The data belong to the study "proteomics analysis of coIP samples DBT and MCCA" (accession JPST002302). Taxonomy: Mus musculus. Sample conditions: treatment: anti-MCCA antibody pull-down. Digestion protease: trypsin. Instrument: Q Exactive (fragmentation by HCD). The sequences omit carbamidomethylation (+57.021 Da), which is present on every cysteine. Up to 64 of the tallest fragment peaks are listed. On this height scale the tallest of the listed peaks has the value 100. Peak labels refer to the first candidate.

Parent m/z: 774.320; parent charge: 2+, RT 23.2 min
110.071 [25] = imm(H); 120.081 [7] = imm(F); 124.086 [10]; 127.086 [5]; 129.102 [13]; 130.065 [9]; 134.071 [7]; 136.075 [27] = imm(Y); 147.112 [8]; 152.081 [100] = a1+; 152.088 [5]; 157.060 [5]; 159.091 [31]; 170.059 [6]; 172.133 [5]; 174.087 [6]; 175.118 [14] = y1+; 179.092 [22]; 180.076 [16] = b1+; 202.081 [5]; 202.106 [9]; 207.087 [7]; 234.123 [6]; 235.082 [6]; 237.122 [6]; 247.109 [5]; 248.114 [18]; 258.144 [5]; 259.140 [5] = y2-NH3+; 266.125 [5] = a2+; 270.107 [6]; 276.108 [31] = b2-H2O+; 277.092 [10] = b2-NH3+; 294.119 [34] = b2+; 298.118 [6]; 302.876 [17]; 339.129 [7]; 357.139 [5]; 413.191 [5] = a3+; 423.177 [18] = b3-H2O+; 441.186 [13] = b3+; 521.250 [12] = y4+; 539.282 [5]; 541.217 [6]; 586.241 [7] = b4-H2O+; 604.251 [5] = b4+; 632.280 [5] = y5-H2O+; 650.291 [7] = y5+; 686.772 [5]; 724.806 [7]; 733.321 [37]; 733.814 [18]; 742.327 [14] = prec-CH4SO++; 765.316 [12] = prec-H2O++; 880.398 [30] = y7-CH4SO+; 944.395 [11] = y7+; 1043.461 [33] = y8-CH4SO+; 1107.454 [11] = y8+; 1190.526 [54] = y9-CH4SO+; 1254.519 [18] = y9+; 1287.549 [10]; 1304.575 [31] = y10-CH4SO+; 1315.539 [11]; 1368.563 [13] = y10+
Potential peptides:
1) (+42.01)-HNFYFM(+15.99)EMNTR - 0.90
Modifications: acetylation on the N-terminus and oxidation on M6 | Molecular formula: C68H94N18O20S2 | Matched intensity: 63% | Cleavages seen: 7 of 10 | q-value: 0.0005 | Observed mass: 1546.625 Da | Residues the ladder does not order: F5-M6, M8-T10